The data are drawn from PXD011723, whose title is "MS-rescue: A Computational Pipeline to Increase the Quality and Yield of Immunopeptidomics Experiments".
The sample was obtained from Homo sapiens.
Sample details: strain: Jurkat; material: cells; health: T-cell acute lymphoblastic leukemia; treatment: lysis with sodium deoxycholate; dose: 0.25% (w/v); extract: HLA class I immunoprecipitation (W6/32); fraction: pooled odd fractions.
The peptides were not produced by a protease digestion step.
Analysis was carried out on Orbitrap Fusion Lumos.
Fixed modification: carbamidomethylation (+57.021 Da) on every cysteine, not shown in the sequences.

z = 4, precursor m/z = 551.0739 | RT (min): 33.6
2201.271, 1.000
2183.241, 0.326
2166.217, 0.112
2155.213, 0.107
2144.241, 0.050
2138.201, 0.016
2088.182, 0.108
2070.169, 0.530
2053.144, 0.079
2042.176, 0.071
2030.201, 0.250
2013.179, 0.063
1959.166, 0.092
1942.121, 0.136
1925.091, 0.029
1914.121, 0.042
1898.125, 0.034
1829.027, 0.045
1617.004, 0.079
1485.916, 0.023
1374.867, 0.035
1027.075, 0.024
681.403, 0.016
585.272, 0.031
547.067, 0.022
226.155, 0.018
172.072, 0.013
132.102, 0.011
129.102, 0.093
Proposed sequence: GNAARDNKKTRIIPRHLQL [very likely]
Theoretical neutral mass: 2200.2665 Da
Intensity explained: 75%
Bonds covered: 8 of 18
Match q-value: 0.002
Stretches of unproven order: A4-D6, N7-K8, K9-H16
Ion assignments:
2201.271, 1.000 p
2183.241, 0.326 ?
2166.217, 0.112 ?
2155.213, 0.107 ?
2144.241, 0.050 y18
2138.201, 0.016 ?
2088.182, 0.108 ?
2070.169, 0.530 b18
2053.144, 0.079 b18-NH3
2042.176, 0.071 a18
2030.201, 0.250 y17
2013.179, 0.063 y17-NH3
1959.166, 0.092 y16
1942.121, 0.136 b17
1925.091, 0.029 b17-NH3
1914.121, 0.042 a17
1898.125, 0.034 ?
1829.027, 0.045 b16
1617.004, 0.079 y13
1485.916, 0.023 ?
1374.867, 0.035 y11
1027.075, 0.024 b18-NH3 2+
681.403, 0.016 ?
585.272, 0.031 b6
547.067, 0.022 ?
226.155, 0.018 ?
172.072, 0.013 b2
132.102, 0.011 y1
129.102, 0.093 ?